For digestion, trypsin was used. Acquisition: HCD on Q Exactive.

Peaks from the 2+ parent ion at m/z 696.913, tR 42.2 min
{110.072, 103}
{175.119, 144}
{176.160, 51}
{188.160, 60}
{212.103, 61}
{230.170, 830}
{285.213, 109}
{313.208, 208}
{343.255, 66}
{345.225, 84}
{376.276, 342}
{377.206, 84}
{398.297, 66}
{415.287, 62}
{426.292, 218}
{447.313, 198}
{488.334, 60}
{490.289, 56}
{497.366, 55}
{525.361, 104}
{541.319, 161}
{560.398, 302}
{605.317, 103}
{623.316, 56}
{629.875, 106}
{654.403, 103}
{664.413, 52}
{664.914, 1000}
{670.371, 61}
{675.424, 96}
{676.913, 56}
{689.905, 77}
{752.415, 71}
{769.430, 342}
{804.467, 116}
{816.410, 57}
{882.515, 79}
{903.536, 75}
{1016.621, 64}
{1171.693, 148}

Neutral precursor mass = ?
Take the m/z, subtract 1.00728, multiply what remains by 2, and you get 1391.811 Da.

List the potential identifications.
[+229.1629]-M[+15.9949]LVEDIAK[+229.1629] (99%)

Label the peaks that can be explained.
230.170: whole tag
376.276: y1
377.206: b1
426.292: b2-64
447.313: y2
490.289: b2
525.361: b3-64
560.398: y3
654.403: b4-64
664.914: precursor-64(2+)
675.424: y4
769.430: b5-64
804.467: y5
882.515: b6-64
903.536: y6
1016.621: y7